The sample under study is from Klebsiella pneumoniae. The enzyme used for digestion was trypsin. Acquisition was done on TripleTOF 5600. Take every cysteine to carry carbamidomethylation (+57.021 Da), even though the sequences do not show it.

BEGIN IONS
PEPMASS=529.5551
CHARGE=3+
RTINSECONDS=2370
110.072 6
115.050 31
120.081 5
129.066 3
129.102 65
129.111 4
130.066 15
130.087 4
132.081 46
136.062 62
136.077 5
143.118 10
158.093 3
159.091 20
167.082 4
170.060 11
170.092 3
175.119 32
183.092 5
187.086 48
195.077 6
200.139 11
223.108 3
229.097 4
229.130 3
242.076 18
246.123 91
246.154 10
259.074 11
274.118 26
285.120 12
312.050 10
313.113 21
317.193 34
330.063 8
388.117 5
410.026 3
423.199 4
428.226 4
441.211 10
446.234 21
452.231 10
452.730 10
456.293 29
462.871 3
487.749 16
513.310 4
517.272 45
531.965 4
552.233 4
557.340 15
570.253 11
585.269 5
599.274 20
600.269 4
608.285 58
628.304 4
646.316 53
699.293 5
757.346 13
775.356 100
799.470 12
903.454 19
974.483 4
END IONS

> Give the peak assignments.
mz,ion
158.093,y1-NH3
159.091,imm. W
175.119,y1
200.139,internal-AK
229.130,y2-NH3
246.123,a2
246.154,y2
274.118,b2
317.193,y3
428.226,y4-H2O
446.234,y4
452.231,y8 2+
452.730,y8 2+ iso1
487.749,y9 2+
517.272,y5
608.285,y12-H3PO4 2+
628.304,y6-H2O
646.316,y6
757.346,y7-H2O
775.356,y7
903.454,y8
974.483,y9

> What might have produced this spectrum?
SWGS[Phospho]DAKEEAEAAR
Probability correct: 0.99
Runners-up: nothing close

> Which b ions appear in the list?
b2.

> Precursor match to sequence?
Against the calculated m/z of 529.5543, the error is +1.6 ppm.